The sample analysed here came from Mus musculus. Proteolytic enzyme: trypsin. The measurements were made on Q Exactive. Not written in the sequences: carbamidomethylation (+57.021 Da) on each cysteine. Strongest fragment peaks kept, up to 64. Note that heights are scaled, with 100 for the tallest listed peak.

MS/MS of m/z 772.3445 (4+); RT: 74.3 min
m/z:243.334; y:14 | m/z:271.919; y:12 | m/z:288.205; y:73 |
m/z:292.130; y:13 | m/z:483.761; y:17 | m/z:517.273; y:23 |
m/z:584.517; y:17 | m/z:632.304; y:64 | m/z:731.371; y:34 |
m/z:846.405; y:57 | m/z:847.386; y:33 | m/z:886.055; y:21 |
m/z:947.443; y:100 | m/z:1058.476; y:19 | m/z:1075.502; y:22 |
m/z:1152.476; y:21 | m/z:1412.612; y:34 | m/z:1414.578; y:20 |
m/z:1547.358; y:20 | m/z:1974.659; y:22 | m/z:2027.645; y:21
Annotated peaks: 288.205 -> y(2)+; 517.273 -> y(4)+; 632.304 -> y(5)+; 731.371 -> y(6)+; 846.405 -> y(7)+; 947.443 -> y(8)+; 1075.502 -> y(9)+; 292.130 -> b(3)+; 1414.578 -> b(13)+; 1058.476 -> y(9)-NH3+
Best hit: FGSFCPTTCGIADFLSSYQTDVDNDLR, good, 90%
Formula: C133H196N34O47S2
Calculated mass: 3085.3434 Da
Mass error: +1.8 ppm
Intensity explained: 65%
Bond coverage: 9 of 26
Protein match: Fibrinogen gamma chain (Fgg, Q8VCM7)
Protein positions: 40-66
Taxon: Mus musculus
Observed mass: 3085.349 Da